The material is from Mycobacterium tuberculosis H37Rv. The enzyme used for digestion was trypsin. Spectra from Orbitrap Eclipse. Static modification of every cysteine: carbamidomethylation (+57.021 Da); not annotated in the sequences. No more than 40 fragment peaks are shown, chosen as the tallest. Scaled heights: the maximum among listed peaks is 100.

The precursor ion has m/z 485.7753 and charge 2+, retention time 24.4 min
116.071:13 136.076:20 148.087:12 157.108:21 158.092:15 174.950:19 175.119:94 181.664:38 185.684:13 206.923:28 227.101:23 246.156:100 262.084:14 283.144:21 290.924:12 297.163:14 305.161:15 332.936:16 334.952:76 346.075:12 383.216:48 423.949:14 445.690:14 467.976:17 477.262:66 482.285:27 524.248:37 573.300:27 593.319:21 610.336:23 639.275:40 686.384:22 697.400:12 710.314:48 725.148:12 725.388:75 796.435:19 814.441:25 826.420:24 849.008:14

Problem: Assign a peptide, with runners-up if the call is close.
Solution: RQIPTEAR (prob. 0.99)

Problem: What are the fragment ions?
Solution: 157.108 y1-H2O, 158.092 y1-NH3, 175.119 y1, 246.156 y2, 477.262 precursor-NH3²⁺, 573.300 y5, 686.384 y6, 697.400 a6, 725.388 b6, 796.435 b7, 814.441 y7

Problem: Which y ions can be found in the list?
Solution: y1, y2, y5, y6 and y7.

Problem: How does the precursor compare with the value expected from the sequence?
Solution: From the calculated m/z, 485.7751, an error of +0.5 ppm follows.

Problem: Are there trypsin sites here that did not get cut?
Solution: Yes, 1: after R1.

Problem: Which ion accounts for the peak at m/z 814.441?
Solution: The ion y7 gives the peak at m/z 814.441; it corresponds to the last 7 residues (QIPTEAR), charge 1+.